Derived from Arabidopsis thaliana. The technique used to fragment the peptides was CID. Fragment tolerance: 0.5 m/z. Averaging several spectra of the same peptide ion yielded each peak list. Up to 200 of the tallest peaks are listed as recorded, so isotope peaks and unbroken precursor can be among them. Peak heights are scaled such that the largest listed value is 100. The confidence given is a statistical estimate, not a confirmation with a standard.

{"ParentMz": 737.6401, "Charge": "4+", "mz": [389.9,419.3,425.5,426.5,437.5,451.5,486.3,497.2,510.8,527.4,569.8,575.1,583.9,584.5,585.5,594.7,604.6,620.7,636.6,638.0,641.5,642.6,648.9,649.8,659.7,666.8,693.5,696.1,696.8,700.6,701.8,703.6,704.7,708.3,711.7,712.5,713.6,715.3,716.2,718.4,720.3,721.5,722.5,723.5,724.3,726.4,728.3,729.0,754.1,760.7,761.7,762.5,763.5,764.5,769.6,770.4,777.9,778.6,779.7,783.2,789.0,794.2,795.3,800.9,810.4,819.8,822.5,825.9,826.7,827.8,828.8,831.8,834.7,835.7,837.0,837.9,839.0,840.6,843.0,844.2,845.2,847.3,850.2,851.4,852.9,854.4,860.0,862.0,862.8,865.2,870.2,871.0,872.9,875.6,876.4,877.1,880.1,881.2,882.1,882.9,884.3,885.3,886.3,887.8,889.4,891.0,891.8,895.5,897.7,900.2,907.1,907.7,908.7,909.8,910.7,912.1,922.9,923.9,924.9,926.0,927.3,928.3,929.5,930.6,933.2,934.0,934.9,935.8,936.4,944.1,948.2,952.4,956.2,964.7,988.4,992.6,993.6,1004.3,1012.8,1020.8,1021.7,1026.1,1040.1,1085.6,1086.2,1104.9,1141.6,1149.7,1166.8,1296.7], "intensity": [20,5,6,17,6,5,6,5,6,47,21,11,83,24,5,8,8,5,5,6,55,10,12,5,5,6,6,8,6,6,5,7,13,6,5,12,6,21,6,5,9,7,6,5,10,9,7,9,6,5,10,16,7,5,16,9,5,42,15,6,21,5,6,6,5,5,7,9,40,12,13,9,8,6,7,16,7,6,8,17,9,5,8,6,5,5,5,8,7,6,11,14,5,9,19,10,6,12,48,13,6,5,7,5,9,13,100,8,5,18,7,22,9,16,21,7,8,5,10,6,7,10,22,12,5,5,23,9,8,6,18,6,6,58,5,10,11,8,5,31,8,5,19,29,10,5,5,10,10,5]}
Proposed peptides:
* [iTRAQ8plex]-NK[iTRAQ8plex]W[Oxidation]IPC[Carbamidomethyl]VEFELEHGFVYR	0.99
Modifications: an iTRAQ 8-plex tag on the N-terminus, an iTRAQ 8-plex tag on K2, oxidation on W3 and carbamidomethylation on C6
Fragment ions:
437.5  y3
584.5  y4
641.5  y5
778.6  y6
907.7  y7
1020.8  y8
1149.7  y9
648.9  y10^2+
891.8  y14^2+
948.2  y15^2+
426.5  b2^2+
527.4  b3^2+
1166.8  b4
583.9  b4^2+
712.5  b6^2+
826.7  b8^2+
900.2  b9^2+
964.7  b10^2+
585.5  y4 isotope
642.6  y5 isotope
779.7  y6 isotope
908.7  y7 isotope
1021.7  y8 isotope